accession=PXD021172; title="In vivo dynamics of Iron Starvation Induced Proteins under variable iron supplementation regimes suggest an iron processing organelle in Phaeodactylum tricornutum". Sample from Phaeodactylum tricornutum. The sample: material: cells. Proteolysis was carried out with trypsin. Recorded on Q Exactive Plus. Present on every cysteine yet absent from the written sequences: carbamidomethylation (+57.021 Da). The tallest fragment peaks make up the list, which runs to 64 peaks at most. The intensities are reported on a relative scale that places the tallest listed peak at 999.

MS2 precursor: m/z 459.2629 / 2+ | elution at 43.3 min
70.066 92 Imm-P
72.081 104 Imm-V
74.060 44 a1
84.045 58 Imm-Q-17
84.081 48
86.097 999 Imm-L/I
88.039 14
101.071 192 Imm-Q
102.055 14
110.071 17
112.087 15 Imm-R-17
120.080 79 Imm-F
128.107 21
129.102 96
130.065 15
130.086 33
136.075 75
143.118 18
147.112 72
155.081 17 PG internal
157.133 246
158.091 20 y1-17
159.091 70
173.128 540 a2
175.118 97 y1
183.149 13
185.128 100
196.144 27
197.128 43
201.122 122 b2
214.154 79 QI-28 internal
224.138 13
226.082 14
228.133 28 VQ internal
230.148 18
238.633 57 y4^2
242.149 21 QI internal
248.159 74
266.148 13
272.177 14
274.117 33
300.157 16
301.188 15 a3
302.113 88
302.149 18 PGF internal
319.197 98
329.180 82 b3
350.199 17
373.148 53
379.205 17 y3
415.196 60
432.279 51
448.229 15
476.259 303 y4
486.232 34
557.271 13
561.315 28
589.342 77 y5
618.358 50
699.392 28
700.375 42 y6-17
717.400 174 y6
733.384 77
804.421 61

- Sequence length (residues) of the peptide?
  8 amino acid residues.

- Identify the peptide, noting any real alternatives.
  TVQIPGFR [0.99]